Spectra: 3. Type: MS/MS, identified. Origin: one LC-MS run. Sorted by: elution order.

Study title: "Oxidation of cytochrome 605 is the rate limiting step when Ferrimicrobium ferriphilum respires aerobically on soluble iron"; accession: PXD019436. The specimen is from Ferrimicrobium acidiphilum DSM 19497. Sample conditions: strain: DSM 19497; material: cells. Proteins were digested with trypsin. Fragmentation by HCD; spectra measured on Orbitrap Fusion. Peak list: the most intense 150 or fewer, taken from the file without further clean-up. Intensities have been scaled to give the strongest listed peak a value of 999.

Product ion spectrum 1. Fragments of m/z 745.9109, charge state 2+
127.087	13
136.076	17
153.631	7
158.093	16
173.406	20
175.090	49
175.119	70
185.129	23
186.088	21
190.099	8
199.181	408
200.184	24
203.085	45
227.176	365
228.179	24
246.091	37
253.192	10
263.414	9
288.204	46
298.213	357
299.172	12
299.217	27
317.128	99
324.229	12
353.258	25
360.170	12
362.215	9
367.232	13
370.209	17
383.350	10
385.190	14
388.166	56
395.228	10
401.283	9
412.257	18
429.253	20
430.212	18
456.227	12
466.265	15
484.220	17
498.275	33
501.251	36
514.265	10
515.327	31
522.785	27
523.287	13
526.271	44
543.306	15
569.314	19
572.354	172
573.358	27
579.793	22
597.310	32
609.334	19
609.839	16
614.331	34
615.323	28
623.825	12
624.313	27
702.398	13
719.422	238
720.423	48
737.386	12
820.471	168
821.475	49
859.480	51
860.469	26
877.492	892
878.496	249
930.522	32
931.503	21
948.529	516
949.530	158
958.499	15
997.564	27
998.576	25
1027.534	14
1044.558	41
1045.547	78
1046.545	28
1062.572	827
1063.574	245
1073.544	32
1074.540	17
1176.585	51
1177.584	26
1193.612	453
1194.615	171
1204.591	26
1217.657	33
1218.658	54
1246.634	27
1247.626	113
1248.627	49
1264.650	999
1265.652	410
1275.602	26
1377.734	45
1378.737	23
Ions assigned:
ion	m/z
y1	175.119
y2	288.204
y4	515.327
y5	572.354
y6	719.422
y7	820.471
y8	877.492
y9	948.529
y10	1062.572
y11	1193.612
y11²⁺	597.310
y12	1264.650
y13	1377.734
b2	227.176
b3	298.213
b4	429.253
b6	614.331
y1-NH3	158.093
y6-NH3	702.398
y8-H2O	859.480
y8-NH3	860.469
y9-H2O	930.522
y9-NH3	931.503
y10-H2O	1044.558
y10-NH3	1045.547
y10-H2O²⁺	522.785
y11-NH3	1176.585
y12-H2O	1246.634
y12-NH3	1247.626
y12-H2O²⁺	623.825
y12-NH3²⁺	624.313
b5-NH3	526.271
a2	199.181
int. AM-CO	175.090
int. IA	185.129
int. NA	186.088
int. AM	203.085
int. MN	246.091
int. AMN	317.128
int. AMNA	388.166
int. IAMN	430.212
a2 iso1	200.184
b2 iso1	228.179
b3 iso1	299.217
y10-H2O²⁺ iso1	523.287
y5 iso1	573.358
y6 iso1	720.423
y7 iso1	821.475
y8 iso1	878.496
y9 iso1	949.530
y10-NH3 iso1	1046.545
y10 iso1	1063.574
y11-NH3 iso1	1177.584
y11 iso1	1194.615
y12-NH3 iso1	1248.627
y12 iso1	1265.652
y13 iso1	1378.737
Assignment: IIAMNAGTFGNIIR
Reliability: 0.99
Chemical formula: C66H111N19O18S
Monoisotopic mass: 1489.8075 Da
Share of listed intensity explained: 91%
Source protein: (S)-3-amino-2-methylpropionate transaminase (davT1, A0A0D8FYL7)
Protein positions: 378-391
Order not shown by the fragments: N11-I12

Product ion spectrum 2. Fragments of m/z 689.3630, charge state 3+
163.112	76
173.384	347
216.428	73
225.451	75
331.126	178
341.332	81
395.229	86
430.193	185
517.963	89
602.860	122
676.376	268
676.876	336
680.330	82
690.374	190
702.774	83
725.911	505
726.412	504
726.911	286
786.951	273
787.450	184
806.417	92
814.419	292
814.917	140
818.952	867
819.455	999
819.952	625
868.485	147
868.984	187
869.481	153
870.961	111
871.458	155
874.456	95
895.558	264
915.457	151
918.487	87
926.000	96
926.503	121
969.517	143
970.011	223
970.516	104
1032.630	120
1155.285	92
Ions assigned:
ion	m/z
y9	895.558
y10	1032.630
y12²⁺	602.860
y13²⁺	676.376
y14²⁺	725.911
y15²⁺	818.952
y16²⁺	868.485
y17²⁺	926.000
y18²⁺	969.517
b4	331.126
b5	430.193
y15-CH4SO²⁺	786.951
y13²⁺ iso1	676.876
y14²⁺ iso1	726.412
y14²⁺ iso2	726.911
y15-CH4SO²⁺ iso1	787.450
y15²⁺ iso1	819.455
y15²⁺ iso2	819.952
y16²⁺ iso1	868.984
y16²⁺ iso2	869.481
y17²⁺ iso1	926.503
y18²⁺ iso1	970.011
y18²⁺ iso2	970.516
Assignment: GASDVWVM(+15.99)ATHPILSGPAIK
Reliability: 0.90
Chemical formula: C93H148N24O27S
Monoisotopic mass: 2065.0666 Da
Share of listed intensity explained: 74%
Source protein: Ribose-phosphate pyrophosphokinase (prs, A0A0D8FVT9)
Protein positions: 245-264
Order not shown by the fragments: G1-A2, A9-T10, P12-K20

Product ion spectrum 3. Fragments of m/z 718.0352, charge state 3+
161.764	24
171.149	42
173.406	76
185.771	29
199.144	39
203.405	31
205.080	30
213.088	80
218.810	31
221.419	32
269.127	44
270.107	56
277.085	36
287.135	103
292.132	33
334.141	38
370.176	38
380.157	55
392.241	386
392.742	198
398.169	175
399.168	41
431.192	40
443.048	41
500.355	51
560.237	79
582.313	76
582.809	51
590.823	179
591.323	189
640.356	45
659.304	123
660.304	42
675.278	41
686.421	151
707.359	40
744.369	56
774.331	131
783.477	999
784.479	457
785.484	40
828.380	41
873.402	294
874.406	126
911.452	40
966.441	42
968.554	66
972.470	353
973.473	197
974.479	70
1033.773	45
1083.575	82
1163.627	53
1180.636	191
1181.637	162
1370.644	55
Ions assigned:
ion	m/z
y4	500.355
y6	686.421
y7	783.477
y7²⁺	392.241
y9	968.554
y10	1083.575
y11	1180.636
y11²⁺	590.823
y12²⁺	640.356
b2	199.144
b8	873.402
b9	972.470
y11-NH3²⁺	582.313
y17-NH3²⁺	911.452
a2	171.149
int. DP	213.088
int. PDG	270.107
int. FGE	334.141
int. PDGQ	398.169
int. PFGE	431.192
int. PFGEE	560.237
int. PFGEEV	659.304
y7²⁺ iso1	392.742
int. PDGQ iso1	399.168
y11²⁺ iso1	591.323
int. PFGEEV iso1	660.304
y7 iso1	784.479
y7 iso2	785.484
b8 iso1	874.406
b9 iso1	973.473
b9 iso2	974.479
y11 iso1	1181.637
Assignment: VVDPFGEEVPDGQPGELLVR
Reliability: 0.90
Chemical formula: C96H150N24O32
Monoisotopic mass: 2151.0848 Da
Share of listed intensity explained: 82%
Source protein: Long-chain-fatty-acid--CoA ligase (lcfB1, A0A0D8FUR8)
Protein positions: 386-405
Order not shown by the fragments: D3-E8, G12-Q13, G15-E16, L17-R20